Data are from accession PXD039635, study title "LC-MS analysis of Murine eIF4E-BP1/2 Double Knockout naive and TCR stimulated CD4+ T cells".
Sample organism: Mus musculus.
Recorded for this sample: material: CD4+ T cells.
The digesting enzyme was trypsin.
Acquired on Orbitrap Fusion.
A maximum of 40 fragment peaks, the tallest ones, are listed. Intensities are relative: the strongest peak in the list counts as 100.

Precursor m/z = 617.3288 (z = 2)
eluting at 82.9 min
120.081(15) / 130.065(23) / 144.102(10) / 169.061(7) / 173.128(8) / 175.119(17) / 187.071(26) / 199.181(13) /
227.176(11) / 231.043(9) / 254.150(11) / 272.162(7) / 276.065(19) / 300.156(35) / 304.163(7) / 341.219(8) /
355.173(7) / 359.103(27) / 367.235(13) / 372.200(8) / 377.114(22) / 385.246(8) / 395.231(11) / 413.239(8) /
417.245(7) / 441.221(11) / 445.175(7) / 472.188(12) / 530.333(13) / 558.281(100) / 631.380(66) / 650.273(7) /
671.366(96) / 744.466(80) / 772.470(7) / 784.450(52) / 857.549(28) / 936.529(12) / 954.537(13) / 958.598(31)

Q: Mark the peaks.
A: 175.12 y(1), 304.16 y(2), 417.25 y(3), 530.33 y(4), 631.38 y(5), 744.47 y(6), 857.55 y(7), 958.60 y(8), 276.07 b(2), 377.11 b(3), 359.10 b(3)-H2O, 472.19 b(4)-H2O

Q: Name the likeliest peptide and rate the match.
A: C(cm)NTLITLIER [99%]

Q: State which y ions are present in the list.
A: y1, y2, y3, y4, y5, y6, y7 and y8.

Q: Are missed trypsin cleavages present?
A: Zero.

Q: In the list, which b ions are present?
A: b2 and b3.